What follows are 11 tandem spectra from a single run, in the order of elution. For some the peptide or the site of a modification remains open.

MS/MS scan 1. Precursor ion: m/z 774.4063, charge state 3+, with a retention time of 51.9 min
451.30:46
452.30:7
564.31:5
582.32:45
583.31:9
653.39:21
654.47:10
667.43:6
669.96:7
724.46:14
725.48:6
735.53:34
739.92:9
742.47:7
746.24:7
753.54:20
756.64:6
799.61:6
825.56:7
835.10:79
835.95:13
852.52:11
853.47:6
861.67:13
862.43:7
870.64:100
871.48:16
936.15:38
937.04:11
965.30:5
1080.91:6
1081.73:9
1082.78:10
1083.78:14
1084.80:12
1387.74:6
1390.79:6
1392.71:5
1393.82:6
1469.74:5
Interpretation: [TMTpro]-QAYTGNN[Deamidated]SSQIQAAMK[TMTpro] - 45%; or [TMTpro]-QAYTGN[Deamidated]NSSQIQAAMK[TMTpro] - 40%; or [TMTpro]-QAYTGNNSSQ[Deamidated]IQAAMK[TMTpro] - 10%
Organism: Homo sapiens
Fragment annotation, taking the likeliest candidate: 451.30 (y1); 452.30 (y1 M+1); 564.31 (y2-H2O); 582.32 (y2); 583.31 (y2 M+1); 653.39 (y3); 654.47 (y3 M+1); 667.43 (b3); 669.96 (b10-H2O 2+); 724.46 (y4); 725.48 (y4 M+1); 735.53 (b11 2+); 739.92 (y11-H2O 2+); 799.61 (b12 2+); 825.56 (b5); 835.10 (b13 2+); 852.52 (y5); 853.47 (y5 M+1); 861.67 (b14-H2O 2+); 870.64 (b14 2+); 936.15 (b15 2+); 1469.74 (b11)

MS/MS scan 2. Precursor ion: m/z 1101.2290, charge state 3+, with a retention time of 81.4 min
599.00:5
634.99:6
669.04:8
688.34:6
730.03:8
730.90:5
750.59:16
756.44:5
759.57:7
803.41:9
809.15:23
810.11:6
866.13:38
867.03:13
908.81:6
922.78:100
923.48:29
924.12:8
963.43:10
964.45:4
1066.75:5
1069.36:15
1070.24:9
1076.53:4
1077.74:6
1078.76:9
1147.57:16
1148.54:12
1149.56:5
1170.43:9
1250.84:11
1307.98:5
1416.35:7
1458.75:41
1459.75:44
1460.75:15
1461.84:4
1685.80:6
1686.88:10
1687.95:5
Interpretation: [TMTpro]-ADHQPLTEASYVNLPTIALC[Carbamidomethyl]N[Deamidated]TDSPLR - 85%; or anything else - 15%
Monoisotopic mass: 3300.6621 Da
Fragment annotation: 599.00 (b8 2+); 669.04 (b10-H2O 2+); 688.34 (y6); 730.03 (y13 2+); 750.59 (b11-H2O 2+); 756.44 (b4); 759.57 (b11 2+); 803.41 (y7); 809.15 (b12 2+); 866.13 (b13 2+); 922.78 (b14 2+); 963.43 (y8); 964.45 (y8 M+1); 1069.36 (b17-H2O 2+); 1076.53 (y9); 1147.57 (y10); 1148.54 (y10 M+1); 1170.43 (b19 2+); 1307.98 (b21 2+); 1458.75 (y13); 1685.80 (y15)

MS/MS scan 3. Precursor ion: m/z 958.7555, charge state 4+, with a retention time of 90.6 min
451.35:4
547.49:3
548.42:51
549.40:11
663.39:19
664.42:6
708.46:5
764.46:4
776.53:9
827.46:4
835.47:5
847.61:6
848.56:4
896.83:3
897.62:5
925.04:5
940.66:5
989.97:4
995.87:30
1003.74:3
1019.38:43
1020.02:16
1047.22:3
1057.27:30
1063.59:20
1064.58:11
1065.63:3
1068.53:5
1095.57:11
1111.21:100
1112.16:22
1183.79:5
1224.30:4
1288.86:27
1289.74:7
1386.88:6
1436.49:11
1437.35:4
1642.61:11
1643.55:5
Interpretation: [TMTpro]-LDDDSDSPSFFEEK[TMTpro]PEEPVVLALDPK[TMTpro] at M+1 - 90%
Monoisotopic mass: 3829.9971 Da; Organism: Homo sapiens
Fragment annotation: 451.35 (y1); 548.42 (y2); 549.40 (y2 M+1); 663.39 (y3); 664.42 (y3 M+1); 776.53 (y4); 847.61 (y5); 1111.21 (b14 2+); 1224.30 (b16 2+); 1288.86 (b17 2+); 1386.88 (b19 2+); 1436.49 (b20 2+); 1642.61 (b24 2+)

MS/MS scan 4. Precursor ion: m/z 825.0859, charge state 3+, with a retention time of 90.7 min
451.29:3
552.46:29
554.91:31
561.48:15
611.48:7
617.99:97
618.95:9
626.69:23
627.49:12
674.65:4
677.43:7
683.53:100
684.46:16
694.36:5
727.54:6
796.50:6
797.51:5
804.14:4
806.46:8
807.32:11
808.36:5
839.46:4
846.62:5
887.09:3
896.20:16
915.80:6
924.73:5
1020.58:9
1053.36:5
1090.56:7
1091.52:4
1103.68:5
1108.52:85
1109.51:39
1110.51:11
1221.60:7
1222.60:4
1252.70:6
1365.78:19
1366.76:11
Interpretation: [TMTpro]-VEGSFPVTMLPGDGVGPELMH - 90%
Monoisotopic mass: 2472.2354 Da; Organism: Homo sapiens; Cleavage: one end was not made by the enzyme
Fragment annotation: 554.91 (y11 2+); 561.48 (b8 2+); 611.48 (y12 2+); 677.43 (b4); 683.53 (b10 2+); 727.54 (y14 2+); 796.50 (a5); 806.46 (b5-H2O); 839.46 (y8); 846.62 (b14 2+); 887.09 (b15-H2O 2+); 896.20 (b15 2+); 924.73 (b16 2+); 1020.58 (b7); 1090.56 (y11-H2O); 1091.52 (y11-H2O M+1); 1103.68 (b8-H2O); 1108.52 (y11); 1109.51 (y11 M+1); 1221.60 (y12); 1222.60 (y12 M+1); 1252.70 (b9); 1365.78 (b10); 1366.76 (b10 M+1)

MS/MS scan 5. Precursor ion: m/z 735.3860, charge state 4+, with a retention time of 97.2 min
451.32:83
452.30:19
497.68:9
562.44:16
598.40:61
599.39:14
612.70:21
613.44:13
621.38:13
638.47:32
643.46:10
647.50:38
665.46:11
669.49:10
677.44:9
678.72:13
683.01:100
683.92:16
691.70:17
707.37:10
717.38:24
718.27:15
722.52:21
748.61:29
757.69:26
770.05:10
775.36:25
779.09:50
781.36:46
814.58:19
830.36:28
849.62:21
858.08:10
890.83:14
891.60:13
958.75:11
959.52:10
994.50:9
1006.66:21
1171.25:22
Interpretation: [TMTpro]-NN[Deamidated]LSFIETSALDSTNVEEAFK[TMTpro] - 55%; or [TMTpro]-N[Deamidated]NLSFIETSALDSTNVEEAFK[TMTpro] - 40%
Organism: Homo sapiens
Fragment annotation, taking the likeliest candidate: 451.32 (y1); 452.30 (y1 M+1); 598.40 (y2); 599.39 (y2 M+1); 621.38 (y8 2+); 647.50 (b3); 669.49 (y3); 683.01 (b10-H2O 2+); 717.38 (b4-NH3); 722.52 (y10 2+); 748.61 (b11 2+); 779.09 (y11 2+); 814.58 (y12 2+); 858.08 (y13 2+); 994.50 (b6); 1006.66 (b16 2+); 1171.25 (b19 2+)

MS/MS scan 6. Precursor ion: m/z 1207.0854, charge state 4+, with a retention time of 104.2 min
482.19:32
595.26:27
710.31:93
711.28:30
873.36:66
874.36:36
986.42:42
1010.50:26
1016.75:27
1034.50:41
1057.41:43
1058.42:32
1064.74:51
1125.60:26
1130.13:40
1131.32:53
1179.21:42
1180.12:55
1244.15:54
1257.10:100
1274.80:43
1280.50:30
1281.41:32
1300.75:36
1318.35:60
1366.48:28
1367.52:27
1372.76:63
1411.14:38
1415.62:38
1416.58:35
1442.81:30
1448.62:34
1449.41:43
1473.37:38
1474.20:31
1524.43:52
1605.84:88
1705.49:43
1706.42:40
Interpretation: [TMTpro]-VSDTVVEPYNATLSVHQLVENTDETYSIDNEALYDIC[Carbamidomethyl]FR at M+1 - 75%; or [TMTpro]-VSDTVVEPYN[Deamidated]ATLSVHQLVENTDETYSIDNEALYDIC[Carbamidomethyl]FR - 10%; or anything else - 15%
Organism: Homo sapiens
Fragment annotation, taking the likeliest candidate: 482.19 (y3); 595.26 (y4); 710.31 (y5); 711.28 (y5 M+1); 873.36 (y6); 874.36 (y6 M+1); 986.42 (y7); 1034.50 (b7); 1057.41 (y8); 1058.42 (y8 M+1); 1179.21 (b19 2+); 1244.15 (b20 2+); 1300.75 (b21 2+); 1415.62 (y11); 1416.58 (y11 M+1); 1473.37 (b24 2+ or y24 2+); 1705.49 (b28 2+)

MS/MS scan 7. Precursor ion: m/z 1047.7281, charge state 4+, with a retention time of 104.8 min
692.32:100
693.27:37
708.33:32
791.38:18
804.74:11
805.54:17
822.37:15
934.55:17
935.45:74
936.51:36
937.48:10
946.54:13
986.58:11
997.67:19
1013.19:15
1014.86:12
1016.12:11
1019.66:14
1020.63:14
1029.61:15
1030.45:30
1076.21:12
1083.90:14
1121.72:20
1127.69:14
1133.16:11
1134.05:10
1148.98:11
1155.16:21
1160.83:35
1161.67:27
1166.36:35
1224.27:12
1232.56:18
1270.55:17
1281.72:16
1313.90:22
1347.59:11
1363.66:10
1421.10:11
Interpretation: [TMTpro]-C[Carbamidomethyl]VEELPEWNFDGSSTLQSEGSN[Deamidated]SDM[Oxidation]YLVPAAMFR - 50%; or [TMTpro]-C[Carbamidomethyl]VEELPEWN[Deamidated]FDGSSTLQSEGSNSDM[Oxidation]YLVPAAMFR - 15%; or [TMTpro]-C[Carbamidomethyl]VEELPEWNFDGSSTLQSEGSNSDM[Oxidation]YLVPAAMFR at M+1 - 10%; or anything else - 25%
Fragment annotation, taking the likeliest candidate: 692.32 (y6); 791.38 (y7); 822.37 (b4); 935.45 (b5); 936.51 (b5 M+1); 946.54 (y17 2+); 1148.98 (b17 2+); 1160.83 (y21 2+); 1281.72 (y24-H2O 2+); 1347.59 (b8); 1421.10 (y26 2+ or b23-H2O 2+)

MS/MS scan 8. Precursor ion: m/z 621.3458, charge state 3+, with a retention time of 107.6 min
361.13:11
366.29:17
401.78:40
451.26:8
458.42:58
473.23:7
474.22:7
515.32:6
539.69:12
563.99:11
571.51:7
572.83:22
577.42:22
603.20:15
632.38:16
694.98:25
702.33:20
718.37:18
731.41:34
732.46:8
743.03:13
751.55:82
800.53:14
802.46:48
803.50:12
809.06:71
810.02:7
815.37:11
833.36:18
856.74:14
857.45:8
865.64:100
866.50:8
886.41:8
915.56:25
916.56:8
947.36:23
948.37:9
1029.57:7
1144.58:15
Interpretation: [TMTpro]-VDIVAINDPFIDLN - 99%
Monoisotopic mass: 1861.0158 Da; Organism: Homo sapiens; Cleavage: one end was not made by the enzyme
Fragment annotation: 361.13 (y3); 366.29 (b4 2+); 401.78 (b5 2+); 458.42 (b6 2+); 515.32 (b7 2+); 563.99 (b8-H2O 2+); 572.83 (b8 2+); 603.20 (y5-H2O); 632.38 (b3); 694.98 (b10 2+); 718.37 (y6); 731.41 (b4); 732.46 (b4 M+1); 751.55 (b11 2+); 802.46 (b5); 803.50 (b5 M+1); 809.06 (b12 2+); 815.37 (y7-H2O); 833.36 (y7); 865.64 (b13 2+); 915.56 (b6); 916.56 (b6 M+1); 947.36 (y8); 948.37 (y8 M+1); 1029.57 (b7); 1144.58 (b8)

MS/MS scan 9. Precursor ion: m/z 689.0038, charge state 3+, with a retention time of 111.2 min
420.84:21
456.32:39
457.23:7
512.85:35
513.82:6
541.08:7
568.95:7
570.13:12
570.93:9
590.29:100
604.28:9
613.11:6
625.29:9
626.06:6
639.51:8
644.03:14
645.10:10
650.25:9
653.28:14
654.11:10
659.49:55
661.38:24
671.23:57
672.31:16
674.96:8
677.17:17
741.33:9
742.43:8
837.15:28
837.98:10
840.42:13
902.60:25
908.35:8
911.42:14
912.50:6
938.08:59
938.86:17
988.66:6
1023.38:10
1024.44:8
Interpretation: [TMTpro]-LC[Carbamidomethyl]YVALDFEQEMATA - 90%
Monoisotopic mass: 2063.9869 Da; Cleavage: one end was not made by the enzyme
Fragment annotation: 456.32 (b5 2+); 568.95 (y10-H2O 2+); 644.03 (b8 2+); 650.25 (y6); 741.33 (b3); 837.15 (b11 2+); 840.42 (b4); 902.60 (b12 2+); 911.42 (b5); 912.50 (b5 M+1); 938.08 (b13 2+); 988.66 (b14 2+)

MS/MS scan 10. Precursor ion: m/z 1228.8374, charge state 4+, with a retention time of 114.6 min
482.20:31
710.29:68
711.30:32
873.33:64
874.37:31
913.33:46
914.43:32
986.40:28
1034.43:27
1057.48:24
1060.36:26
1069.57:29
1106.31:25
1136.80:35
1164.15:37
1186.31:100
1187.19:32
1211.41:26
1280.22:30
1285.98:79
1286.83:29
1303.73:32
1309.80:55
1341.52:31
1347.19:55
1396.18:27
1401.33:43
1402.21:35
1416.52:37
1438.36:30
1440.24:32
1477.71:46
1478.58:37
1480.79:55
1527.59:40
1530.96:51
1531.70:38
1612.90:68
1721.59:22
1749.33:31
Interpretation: [TMTpro]-VSDTVVEPYNATLSIHQLVEN[Deamidated]TDETYC[Carbamidomethyl]IDNEALYDIC[Carbamidomethyl]FR - 30%; or [TMTpro]-VSDTVVEPYNATLSIHQLVENTDETYC[Carbamidomethyl]IDN[Deamidated]EALYDIC[Carbamidomethyl]FR - 15%; or [TMTpro]-VSDTVVEPYNATLSIHQLVENTDETYC[Carbamidomethyl]IDNEALYDIC[Carbamidomethyl]FR at M+1 - 15%; or [TMTpro]-VSDTVVEPYN[Deamidated]ATLSIHQLVENTDETYC[Carbamidomethyl]IDNEALYDIC[Carbamidomethyl]FR - 15%; or anything else - 25%
Fragment annotation, taking the likeliest candidate: 482.20 (y3); 710.29 (y5); 711.30 (y5 M+1); 873.33 (y6); 874.37 (y6 M+1); 986.40 (y7); 1034.43 (b7); 1057.48 (y8); 1136.80 (b18 2+); 1186.31 (b19 2+ or y9); 1416.52 (b23 2+); 1480.79 (b24 2+); 1531.70 (b25 2+); 1612.90 (b26 2+); 1749.33 (b28 2+)

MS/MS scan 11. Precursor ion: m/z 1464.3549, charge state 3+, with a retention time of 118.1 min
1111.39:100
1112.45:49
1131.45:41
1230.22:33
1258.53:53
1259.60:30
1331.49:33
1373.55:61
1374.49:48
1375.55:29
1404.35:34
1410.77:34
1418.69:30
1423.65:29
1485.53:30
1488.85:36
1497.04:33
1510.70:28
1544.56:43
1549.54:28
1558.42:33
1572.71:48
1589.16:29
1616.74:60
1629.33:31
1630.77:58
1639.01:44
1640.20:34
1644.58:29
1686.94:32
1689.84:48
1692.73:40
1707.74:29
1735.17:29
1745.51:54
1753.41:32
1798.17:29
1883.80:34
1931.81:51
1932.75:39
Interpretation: [TMTpro]-SLGQNPTEAELQDMINEVDADGNGTIDFPEFLTMM[Oxidation]AR at M+1 - 40%; or [TMTpro]-SLGQNPTEAELQDMINEVDADGNGTIDFPEFLTM[Oxidation]MAR at M+1 - 40%; or [TMTpro]-SLGQNPTEAELQDMINEVDADGN[Deamidated]GTIDFPEFLTM[Oxidation]MAR - 5%; or anything else - 15%
Organism: Homo sapiens
Fragment annotation, taking the likeliest candidate: 1111.39 (y9); 1112.45 (y9 M+1); 1131.45 (b8); 1230.22 (y22 2+); 1258.53 (y10); 1259.60 (y10 M+1); 1331.49 (b10); 1373.55 (y11); 1374.49 (y11 M+1); 1572.71 (b12); 1644.58 (y14); 1745.51 (y31 2+); 1753.41 (b30 2+); 1883.80 (b32 2+); 1931.81 (b15); 1932.75 (b15 M+1)

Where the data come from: The material is from Homo sapiens. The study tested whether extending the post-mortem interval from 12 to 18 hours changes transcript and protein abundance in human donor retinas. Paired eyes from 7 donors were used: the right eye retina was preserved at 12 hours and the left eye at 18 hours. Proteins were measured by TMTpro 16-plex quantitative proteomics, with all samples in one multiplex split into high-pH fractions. Conditions of this sample: material: retina (macular punch inferior to fovea); mixed in multiplex: post-mortem interval 12 h and 18 h, 7 donors; fraction: high pH fraction 24% acetonitrile. Digested with trypsin. The instrument in this experiment was Orbitrap Eclipse; ions were fragmented by CID. Fragment tolerance: 0.5 m/z.